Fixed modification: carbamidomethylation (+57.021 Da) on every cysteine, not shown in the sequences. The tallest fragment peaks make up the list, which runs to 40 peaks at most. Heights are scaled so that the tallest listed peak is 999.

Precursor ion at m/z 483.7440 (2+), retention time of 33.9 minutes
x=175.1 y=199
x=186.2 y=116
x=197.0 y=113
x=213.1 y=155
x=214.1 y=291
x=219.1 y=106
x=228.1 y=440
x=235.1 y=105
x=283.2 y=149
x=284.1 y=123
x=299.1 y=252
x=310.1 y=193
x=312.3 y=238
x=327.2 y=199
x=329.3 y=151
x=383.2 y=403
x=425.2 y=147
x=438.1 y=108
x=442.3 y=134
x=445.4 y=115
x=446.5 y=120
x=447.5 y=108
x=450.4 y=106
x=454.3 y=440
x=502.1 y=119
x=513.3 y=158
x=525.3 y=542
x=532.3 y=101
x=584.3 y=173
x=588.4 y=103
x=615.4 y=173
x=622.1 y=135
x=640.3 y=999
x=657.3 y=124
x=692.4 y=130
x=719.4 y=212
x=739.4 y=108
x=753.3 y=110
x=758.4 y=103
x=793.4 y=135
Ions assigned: 175.1 -> y1, 228.1 -> b2, 299.1 -> a3, 310.1 -> b3-17, 312.3 -> y2, 327.2 -> b3, 383.2 -> y3, 425.2 -> b4-17, 442.3 -> b4, 454.3 -> y4, 513.3 -> b5, 525.3 -> y5, 584.3 -> b6, 640.3 -> y6, 739.4 -> y7
Likeliest peptide: (+42.01)-ANVDAAAHR [0.99]
PTMs: acetylation on the N-terminus | Chemical formula: C39H63N15O14 | Backbone bonds with an ion: 7 of 8 | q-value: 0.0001 | Protein's organism: Leishmania donovani | Measured neutral mass: 965.473 Da | Order taken from the database: A1-N2

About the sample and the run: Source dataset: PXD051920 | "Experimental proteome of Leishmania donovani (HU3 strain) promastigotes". Organism of origin: Leishmania donovani. Experimental condition: strain: HU3; material: promastigote cells; time: mid-logarithmic growth phase; medium: RPMI with 10% fetal bovine serum and hemin. The peptides come from proteins digested with trypsin. Source instrument: LTQ Orbitrap Velos. Fragment masses are of low resolution, good to about 0.5 m/z.